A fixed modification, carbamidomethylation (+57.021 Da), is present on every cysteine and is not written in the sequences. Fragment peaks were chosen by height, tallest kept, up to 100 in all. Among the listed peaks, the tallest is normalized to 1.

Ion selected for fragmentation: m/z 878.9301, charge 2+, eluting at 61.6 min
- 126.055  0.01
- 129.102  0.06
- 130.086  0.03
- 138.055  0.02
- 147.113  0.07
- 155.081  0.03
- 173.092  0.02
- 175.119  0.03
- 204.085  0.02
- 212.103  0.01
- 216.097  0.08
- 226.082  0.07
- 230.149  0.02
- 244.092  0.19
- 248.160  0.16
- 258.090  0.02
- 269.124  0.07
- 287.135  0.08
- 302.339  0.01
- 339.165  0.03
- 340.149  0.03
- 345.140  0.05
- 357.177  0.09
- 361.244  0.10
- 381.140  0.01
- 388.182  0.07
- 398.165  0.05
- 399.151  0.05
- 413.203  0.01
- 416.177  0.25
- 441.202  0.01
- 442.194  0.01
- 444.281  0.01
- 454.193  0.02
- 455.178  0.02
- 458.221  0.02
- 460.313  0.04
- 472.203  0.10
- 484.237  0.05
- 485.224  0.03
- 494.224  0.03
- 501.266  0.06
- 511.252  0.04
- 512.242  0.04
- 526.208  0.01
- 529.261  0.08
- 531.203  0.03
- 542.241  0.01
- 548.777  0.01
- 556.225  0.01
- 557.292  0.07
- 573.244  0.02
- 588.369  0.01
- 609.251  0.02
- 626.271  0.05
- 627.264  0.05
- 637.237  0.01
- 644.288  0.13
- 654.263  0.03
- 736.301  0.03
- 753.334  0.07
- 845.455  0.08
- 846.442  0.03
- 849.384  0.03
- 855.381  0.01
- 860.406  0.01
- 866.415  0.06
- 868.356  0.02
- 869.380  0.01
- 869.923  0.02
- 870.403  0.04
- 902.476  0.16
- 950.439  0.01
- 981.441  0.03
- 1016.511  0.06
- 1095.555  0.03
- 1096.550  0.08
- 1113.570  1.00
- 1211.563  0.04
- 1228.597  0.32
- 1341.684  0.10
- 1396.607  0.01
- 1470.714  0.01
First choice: ATNELDPNGPCQVITK
Match confidence: 99%
Modifications: only the fixed ones
Share of listed intensity explained: 84%
Cleavages seen: 13 of 15
Identified fragments: y(1) = 147.113; y(2) = 248.160; y(3) = 361.244; y(4) = 460.313; y(5) = 588.369; y(7) = 845.455; y(8) = 902.476; y(9) = 1016.511; y(10) = 1113.570; y(10)++ = 557.292; y(11) = 1228.597; y(12) = 1341.684; y(13) = 1470.714; b(2) = 173.092; b(3) = 287.135; b(4) = 416.177; b(5) = 529.261; b(6) = 644.288; b(8) = 855.381; b(13) = 1396.607; y(1)-H2O = 129.102; y(1)-NH3 = 130.086; y(2)-H2O = 230.149; y(10)-H2O = 1095.555; y(10)-NH3 = 1096.550; y(10)-NH3++ = 548.777; y(11)-NH3 = 1211.563; b(2)-H2O = 155.081; b(3)-H2O = 269.124; b(4)-H2O = 398.165; b(4)-NH3 = 399.151; b(5)-H2O = 511.252; b(6)-H2O = 626.271; b(6)-NH3 = 627.264; a(4) = 388.182; a(5) = 501.266; p-H2O++ = 869.923; int PN = 212.103; int TN = 216.097; int NE-H2O = 226.082; int NE = 244.092; int PC = 258.090; int NEL-H2O = 339.165; int TNE = 345.140; int NEL = 357.177; int TNEL = 458.221; int NELD = 472.203; int PNGPC = 526.208; int PNGPCQ = 654.263

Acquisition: The protein sample was treated with trypsin for digestion.